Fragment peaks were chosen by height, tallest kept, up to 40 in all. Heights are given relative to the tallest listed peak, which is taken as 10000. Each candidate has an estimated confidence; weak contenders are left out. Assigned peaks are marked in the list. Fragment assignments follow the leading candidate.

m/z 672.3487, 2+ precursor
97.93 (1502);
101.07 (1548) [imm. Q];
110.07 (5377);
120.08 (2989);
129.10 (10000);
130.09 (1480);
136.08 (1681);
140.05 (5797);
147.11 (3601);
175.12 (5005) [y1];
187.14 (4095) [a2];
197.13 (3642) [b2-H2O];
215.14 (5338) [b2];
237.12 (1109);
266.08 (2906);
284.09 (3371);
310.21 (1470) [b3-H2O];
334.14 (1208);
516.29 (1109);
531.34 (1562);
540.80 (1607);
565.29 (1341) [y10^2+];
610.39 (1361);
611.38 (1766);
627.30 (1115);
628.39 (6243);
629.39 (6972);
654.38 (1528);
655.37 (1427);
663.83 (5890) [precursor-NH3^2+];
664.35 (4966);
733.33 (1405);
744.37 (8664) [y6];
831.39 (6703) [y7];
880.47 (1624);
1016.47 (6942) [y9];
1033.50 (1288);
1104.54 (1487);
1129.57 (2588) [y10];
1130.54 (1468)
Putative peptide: ITIGQSPTEQNR
ID confidence: 0.90
Modifications: none
Chemical formula: C55H94N18O21
Precursor error: -0.9 ppm
Bonds covered: 5 of 11
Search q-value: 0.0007
Source protein: C-1-tetrahydrofolate synthase, cytoplasmic (NEMVEDRAFT_v1g158170, A7RG51)
Residues: 545-556
Species: Nematostella vectensis
Stretches of unproven order: I1-T2, G4-Q5, P7-N11

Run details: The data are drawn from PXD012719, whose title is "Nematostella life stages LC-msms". Sample source (organism): Nematostella vectensis. Digestion of the proteins employed trypsin. Instrument: Q Exactive; fragmentation: HCD.